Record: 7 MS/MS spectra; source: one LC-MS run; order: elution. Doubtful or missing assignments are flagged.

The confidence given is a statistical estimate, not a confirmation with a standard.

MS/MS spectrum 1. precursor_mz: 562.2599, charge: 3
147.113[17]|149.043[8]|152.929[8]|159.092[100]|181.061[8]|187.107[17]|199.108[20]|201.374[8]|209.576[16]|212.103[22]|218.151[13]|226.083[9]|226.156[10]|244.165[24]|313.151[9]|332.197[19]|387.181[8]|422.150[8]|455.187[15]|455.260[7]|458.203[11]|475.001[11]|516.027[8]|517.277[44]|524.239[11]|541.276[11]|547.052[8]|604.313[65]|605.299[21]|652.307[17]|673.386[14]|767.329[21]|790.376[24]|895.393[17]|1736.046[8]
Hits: {"TPNPNQDQWSGQNAK": "99%"}
Theoretical neutral mass: 1683.7601 Da
Cleavages seen: 11 of 14
Observed mass: 1683.758 Da
Identified fragments:
147.113[17] (y1)|149.043[8] (unassigned)|152.929[8] (unassigned)|159.092[100] (imm. W)|181.061[8] (unassigned)|187.107[17] (unassigned)|199.108[20] (b2)|201.374[8] (unassigned)|209.576[16] (unassigned)|212.103[22] (int PN)|218.151[13] (y2)|226.083[9] (unassigned)|226.156[10] (unassigned)|244.165[24] (unassigned)|313.151[9] (b3)|332.197[19] (y3)|387.181[8] (y7-NH3^2+)|422.150[8] (unassigned)|455.187[15] (int PNQD)|455.260[7] (unassigned)|458.203[11] (unassigned)|475.001[11] (unassigned)|516.027[8] (unassigned)|517.277[44] (y5)|524.239[11] (b5)|541.276[11] (unassigned)|547.052[8] (unassigned)|604.313[65] (y6)|605.299[21] (unassigned)|652.307[17] (b6)|673.386[14] (unassigned)|767.329[21] (b7)|790.376[24] (y7)|895.393[17] (b8)|1736.046[8] (unassigned)

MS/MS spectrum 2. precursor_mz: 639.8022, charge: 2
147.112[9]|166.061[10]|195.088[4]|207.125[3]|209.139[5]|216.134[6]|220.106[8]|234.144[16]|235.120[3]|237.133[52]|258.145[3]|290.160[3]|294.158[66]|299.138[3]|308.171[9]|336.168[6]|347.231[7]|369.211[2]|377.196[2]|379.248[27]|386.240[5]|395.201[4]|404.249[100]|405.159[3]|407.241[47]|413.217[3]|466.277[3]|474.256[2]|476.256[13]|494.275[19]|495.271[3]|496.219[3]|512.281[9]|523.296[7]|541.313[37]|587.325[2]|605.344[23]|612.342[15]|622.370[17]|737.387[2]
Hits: {"C(cam)PFHDQPHLK": "45%", "anything else": "55%"}
Observed mass: 1277.590 Da
Identified fragments:
147.112[9] (y1)|166.061[10] (unassigned)|195.088[4] (unassigned)|207.125[3] (unassigned)|209.139[5] (unassigned)|216.134[6] (unassigned)|220.106[8] (unassigned)|234.144[16] (unassigned)|235.120[3] (unassigned)|237.133[52] (unassigned)|258.145[3] (unassigned)|290.160[3] (unassigned)|294.158[66] (unassigned)|299.138[3] (unassigned)|308.171[9] (unassigned)|336.168[6] (unassigned)|347.231[7] (unassigned)|369.211[2] (unassigned)|377.196[2] (unassigned)|379.248[27] (y3-H2O)|386.240[5] (unassigned)|395.201[4] (unassigned)|404.249[100] (unassigned)|405.159[3] (b3)|407.241[47] (unassigned)|413.217[3] (unassigned)|466.277[3] (unassigned)|474.256[2] (unassigned)|476.256[13] (unassigned)|494.275[19] (unassigned)|495.271[3] (unassigned)|496.219[3] (unassigned)|512.281[9] (unassigned)|523.296[7] (unassigned)|541.313[37] (unassigned)|587.325[2] (unassigned)|605.344[23] (y5-NH3)|612.342[15] (unassigned)|622.370[17] (y5)|737.387[2] (y6)

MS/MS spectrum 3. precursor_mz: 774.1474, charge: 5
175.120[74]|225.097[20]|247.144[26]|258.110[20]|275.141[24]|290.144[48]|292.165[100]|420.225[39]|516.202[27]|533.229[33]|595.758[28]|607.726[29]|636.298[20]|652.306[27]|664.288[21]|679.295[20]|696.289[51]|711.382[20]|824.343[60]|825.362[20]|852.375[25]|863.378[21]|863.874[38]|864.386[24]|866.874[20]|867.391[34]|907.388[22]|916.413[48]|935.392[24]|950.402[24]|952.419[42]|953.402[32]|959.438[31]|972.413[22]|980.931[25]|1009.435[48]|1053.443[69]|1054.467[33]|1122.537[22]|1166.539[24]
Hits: {"YKQESSESHNIVITEHEVAQDDHLTQQYNEDR + an aluminium ion in place of three protons (+23.958 Da) (site open)": "90%"}
Observed mass: 3865.701 Da
Identified fragments:
175.120[74] (y1)|225.097[20] (int SH)|247.144[26] (unassigned)|258.110[20] (y4-H2O^2+)|275.141[24] (b4^2+)|290.144[48] (y2)|292.165[100] (b2)|420.225[39] (b3)|516.202[27] (y4-NH3)|533.229[33] (y4)|595.758[28] (b10^2+)|607.726[29] (unassigned)|636.298[20] (b5)|652.306[27] (b11^2+)|664.288[21] (unassigned)|679.295[20] (b17^3+)|696.289[51] (y5)|711.382[20] (unassigned)|824.343[60] (y6)|825.362[20] (unassigned)|852.375[25] (b7)|863.378[21] (unassigned)|863.874[38] (unassigned)|864.386[24] (unassigned)|866.874[20] (y14^2+)|867.391[34] (unassigned)|907.388[22] (unassigned)|916.413[48] (y15^2+)|935.392[24] (y7-NH3)|950.402[24] (unassigned)|952.419[42] (y7)|953.402[32] (unassigned)|959.438[31] (unassigned)|972.413[22] (y16-NH3^2+)|980.931[25] (y16^2+)|1009.435[48] (b17-H2O^2+)|1053.443[69] (y8)|1054.467[33] (unassigned)|1122.537[22] (unassigned)|1166.539[24] (y9)

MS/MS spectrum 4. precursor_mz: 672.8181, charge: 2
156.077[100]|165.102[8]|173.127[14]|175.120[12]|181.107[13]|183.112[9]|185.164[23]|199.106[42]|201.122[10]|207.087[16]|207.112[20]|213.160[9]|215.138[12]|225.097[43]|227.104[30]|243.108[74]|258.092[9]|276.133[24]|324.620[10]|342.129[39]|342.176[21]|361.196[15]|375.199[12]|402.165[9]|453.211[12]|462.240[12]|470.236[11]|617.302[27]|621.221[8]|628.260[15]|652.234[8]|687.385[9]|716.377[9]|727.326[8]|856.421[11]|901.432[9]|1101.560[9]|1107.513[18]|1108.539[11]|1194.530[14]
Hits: none found
Observed mass: 1343.622 Da

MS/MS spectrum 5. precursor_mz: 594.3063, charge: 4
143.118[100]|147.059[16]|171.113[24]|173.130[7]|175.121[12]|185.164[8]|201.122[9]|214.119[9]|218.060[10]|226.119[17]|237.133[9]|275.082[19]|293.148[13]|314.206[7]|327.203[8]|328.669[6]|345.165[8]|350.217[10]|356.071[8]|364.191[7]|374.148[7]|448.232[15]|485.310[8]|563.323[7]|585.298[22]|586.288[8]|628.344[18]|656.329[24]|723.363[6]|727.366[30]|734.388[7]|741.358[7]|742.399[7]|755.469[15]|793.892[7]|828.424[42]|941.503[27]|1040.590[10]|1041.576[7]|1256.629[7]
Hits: unknown
Observed mass: 2373.196 Da

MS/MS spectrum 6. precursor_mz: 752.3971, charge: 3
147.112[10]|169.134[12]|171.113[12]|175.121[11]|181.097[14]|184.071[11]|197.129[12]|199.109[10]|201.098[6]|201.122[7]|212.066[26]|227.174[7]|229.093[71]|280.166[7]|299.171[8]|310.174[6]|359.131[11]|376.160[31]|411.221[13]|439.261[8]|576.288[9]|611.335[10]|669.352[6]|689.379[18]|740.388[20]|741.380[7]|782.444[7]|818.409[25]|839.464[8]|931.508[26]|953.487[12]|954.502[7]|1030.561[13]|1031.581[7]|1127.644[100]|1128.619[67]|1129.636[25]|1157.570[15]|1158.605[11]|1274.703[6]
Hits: {"LGQSVTTIPTVGFNVETVTYK picked at isotope +1": "55%", "anything else": "45%"}
Observed mass: 2254.169 Da (M+1 peak)
Identified fragments:
147.112[10] (y1)|169.134[12] (unassigned)|171.113[12] (b2)|175.121[11] (unassigned)|181.097[14] (unassigned)|184.071[11] (unassigned)|197.129[12] (unassigned)|199.109[10] (unassigned)|201.098[6] (unassigned)|201.122[7] (unassigned)|212.066[26] (unassigned)|227.174[7] (unassigned)|229.093[71] (unassigned)|280.166[7] (unassigned)|299.171[8] (b3)|310.174[6] (y2)|359.131[11] (unassigned)|376.160[31] (unassigned)|411.221[13] (y3)|439.261[8] (unassigned)|576.288[9] (unassigned)|611.335[10] (y5)|669.352[6] (b7-H2O)|689.379[18] (unassigned)|740.388[20] (y6)|741.380[7] (unassigned)|782.444[7] (b8-H2O)|818.409[25] (unassigned)|839.464[8] (y7)|931.508[26] (unassigned)|953.487[12] (y8)|954.502[7] (unassigned)|1030.561[13] (unassigned)|1031.581[7] (unassigned)|1127.644[100] (unassigned)|1128.619[67] (unassigned)|1129.636[25] (unassigned)|1157.570[15] (y10)|1158.605[11] (unassigned)|1274.703[6] (unassigned)

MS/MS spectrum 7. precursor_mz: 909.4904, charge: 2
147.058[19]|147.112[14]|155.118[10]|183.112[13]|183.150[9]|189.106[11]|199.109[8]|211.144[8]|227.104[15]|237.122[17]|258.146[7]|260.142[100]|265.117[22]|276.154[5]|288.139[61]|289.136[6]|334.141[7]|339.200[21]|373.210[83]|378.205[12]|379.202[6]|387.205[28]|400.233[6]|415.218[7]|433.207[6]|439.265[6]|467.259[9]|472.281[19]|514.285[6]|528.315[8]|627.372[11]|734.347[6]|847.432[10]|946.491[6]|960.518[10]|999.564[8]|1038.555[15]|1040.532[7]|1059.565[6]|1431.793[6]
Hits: {"C(pam)LVGEFVSDVLLVPEK": "40%", "anything else": "60%"}
Observed mass: 1816.966 Da
Identified fragments:
147.058[19] (a1)|147.112[14] (y1)|155.118[10] (unassigned)|183.112[13] (unassigned)|183.150[9] (unassigned)|189.106[11] (unassigned)|199.109[8] (int PE-CO)|211.144[8] (unassigned)|227.104[15] (int PE)|237.122[17] (unassigned)|258.146[7] (y2-H2O)|260.142[100] (a2)|265.117[22] (unassigned)|276.154[5] (y2)|288.139[61] (b2)|289.136[6] (unassigned)|334.141[7] (int GEF)|339.200[21] (unassigned)|373.210[83] (y3)|378.205[12] (unassigned)|379.202[6] (unassigned)|387.205[28] (b3)|400.233[6] (unassigned)|415.218[7] (int SDVL)|433.207[6] (int VGEF)|439.265[6] (unassigned)|467.259[9] (unassigned)|472.281[19] (y4)|514.285[6] (unassigned)|528.315[8] (unassigned)|627.372[11] (unassigned)|734.347[6] (unassigned)|847.432[10] (unassigned)|946.491[6] (unassigned)|960.518[10] (unassigned)|999.564[8] (y9)|1038.555[15] (unassigned)|1040.532[7] (unassigned)|1059.565[6] (unassigned)|1431.793[6] (y13)

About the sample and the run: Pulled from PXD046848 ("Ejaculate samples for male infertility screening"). Sampled organism(s): Homo sapiens. The study compares the proteome of whole ejaculate with the proteomes of seminal plasma and spermatozoa separated from the same ejaculate. The aim is to judge whether ejaculate can serve as a simple specimen for protein markers of male fertility. Semen came from three healthy normozoospermic fertile donors; each fraction was measured by label-free shotgun proteomics with technical replicate injections. Digestion enzyme: trypsin. Instrument of acquisition: Q Exactive HF.